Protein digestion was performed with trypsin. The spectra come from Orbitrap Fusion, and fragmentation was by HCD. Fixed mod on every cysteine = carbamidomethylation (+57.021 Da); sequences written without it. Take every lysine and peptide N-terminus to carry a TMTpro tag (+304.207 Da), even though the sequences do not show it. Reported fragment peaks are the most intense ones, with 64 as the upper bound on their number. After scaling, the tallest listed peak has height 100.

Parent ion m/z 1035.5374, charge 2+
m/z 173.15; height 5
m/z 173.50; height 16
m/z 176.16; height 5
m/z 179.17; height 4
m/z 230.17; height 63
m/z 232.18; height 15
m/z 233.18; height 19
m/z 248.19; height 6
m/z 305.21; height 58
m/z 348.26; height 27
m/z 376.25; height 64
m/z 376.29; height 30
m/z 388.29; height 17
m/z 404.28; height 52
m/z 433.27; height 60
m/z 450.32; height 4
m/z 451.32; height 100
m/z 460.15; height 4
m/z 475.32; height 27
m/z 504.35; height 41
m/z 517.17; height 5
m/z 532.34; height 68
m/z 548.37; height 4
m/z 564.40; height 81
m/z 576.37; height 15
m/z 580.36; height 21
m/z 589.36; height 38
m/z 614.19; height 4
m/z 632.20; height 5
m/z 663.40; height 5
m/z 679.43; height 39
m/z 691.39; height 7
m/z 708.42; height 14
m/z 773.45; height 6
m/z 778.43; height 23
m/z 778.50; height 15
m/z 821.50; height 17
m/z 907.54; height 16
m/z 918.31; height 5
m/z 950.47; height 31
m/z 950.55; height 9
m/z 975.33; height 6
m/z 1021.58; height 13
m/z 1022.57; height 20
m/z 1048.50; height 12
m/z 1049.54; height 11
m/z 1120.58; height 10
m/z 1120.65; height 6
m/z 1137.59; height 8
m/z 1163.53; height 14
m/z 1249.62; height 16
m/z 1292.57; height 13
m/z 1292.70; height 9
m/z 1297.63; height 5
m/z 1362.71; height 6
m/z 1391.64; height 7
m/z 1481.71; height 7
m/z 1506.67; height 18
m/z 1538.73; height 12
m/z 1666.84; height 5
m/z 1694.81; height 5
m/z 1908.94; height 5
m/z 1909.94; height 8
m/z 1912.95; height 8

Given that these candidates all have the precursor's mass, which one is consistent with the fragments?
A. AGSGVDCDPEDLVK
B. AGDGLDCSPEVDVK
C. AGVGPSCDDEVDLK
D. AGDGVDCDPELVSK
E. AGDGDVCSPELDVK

C (AGVGPSCDDEVDLK).

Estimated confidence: 99%
Ion assignments: tag ion at 305.21, a1 at 348.26, b1 at 376.25, b2 at 433.27, y1 at 451.32, internal-PSCD at 460.15, a3 at 504.35, b3 at 532.34, y2 at 564.40, b4 at 589.36, y3 at 679.43, b6 at 773.45, y4 at 778.50, y5 at 907.54, y6 at 1022.57, b8 at 1048.50, y7 at 1137.59, b9 at 1163.53, b10 at 1292.57, y8 at 1297.63, b11 at 1391.64, y10 at 1481.71, b12 at 1506.67, y11 at 1538.73, y13 at 1694.81